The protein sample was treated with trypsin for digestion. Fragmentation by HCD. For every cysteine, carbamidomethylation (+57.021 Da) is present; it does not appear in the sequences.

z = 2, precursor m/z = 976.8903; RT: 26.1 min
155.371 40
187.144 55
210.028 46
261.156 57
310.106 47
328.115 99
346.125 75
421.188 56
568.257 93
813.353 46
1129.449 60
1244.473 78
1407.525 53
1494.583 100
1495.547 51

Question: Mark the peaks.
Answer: y(12) 1494.58 | b(3)-H2O 328.12 | y(4) 568.26 | y(10) 1244.47 | b(3) 346.13 | y(9) 1129.45 | y(2) 261.16 | y(3) 421.19 | y(11) 1407.53 | y(6) 813.35

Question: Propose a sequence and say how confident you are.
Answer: {"EDTLSYDNSDNMFCNK": 0.99}

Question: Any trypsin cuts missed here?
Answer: No missed cleavages.

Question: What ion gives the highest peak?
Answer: m/z 1494.583, ion y(12), the last 12 residues (SYDNSDNMFCNK), charge 1+.